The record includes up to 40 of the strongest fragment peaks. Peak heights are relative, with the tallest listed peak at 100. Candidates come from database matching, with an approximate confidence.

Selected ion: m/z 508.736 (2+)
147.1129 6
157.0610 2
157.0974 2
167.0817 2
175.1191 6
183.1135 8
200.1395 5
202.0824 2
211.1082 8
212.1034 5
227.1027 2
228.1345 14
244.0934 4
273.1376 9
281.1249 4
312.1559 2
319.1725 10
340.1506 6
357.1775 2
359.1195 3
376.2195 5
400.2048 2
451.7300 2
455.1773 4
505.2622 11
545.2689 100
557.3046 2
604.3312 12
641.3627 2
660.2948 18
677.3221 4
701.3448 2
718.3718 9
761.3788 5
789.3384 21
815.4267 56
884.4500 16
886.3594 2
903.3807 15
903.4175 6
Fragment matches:
  175.12 y1
  319.17 y3
  545.27 y5
  273.14 y5 2+
  660.29 y6
  789.34 y7
  903.38 y8
  228.13 b2
  357.18 b3
  886.36 y8-NH3
  211.11 b2-NH3
  340.15 b3-NH3
  455.18 b4-NH3
  200.14 a2
  227.10 internal PE
  244.09 internal NE
  359.12 internal NED
Interpretation: LNEDPEGSR
Confidence: very high
Modified residues: none | Elemental formula: C40H65N13O18 | Calculated mass: 1015.4571 Da | Cleavages seen: 6 of 8 | Source protein: ADP-ribose glycohydrolase OARD1 (Oard1, Q8R5F3) | Observed mass: 1015.457 Da | Order not shown by the fragments: P5-E6, G7-S8

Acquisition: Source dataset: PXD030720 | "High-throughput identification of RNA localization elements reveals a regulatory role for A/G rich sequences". Source organism: Mus musculus. Recorded for this sample: material: RNA pull-down eluate from differentiated neuronal cell lysate; extract: desthiobiotinylated RNA affinity purification. The proteins were cleaved with trypsin. Instrument used: Q Exactive HF. These are deconvoluted peaks, so an ion of higher charge, the precursor included, can appear at its 1+ m/z.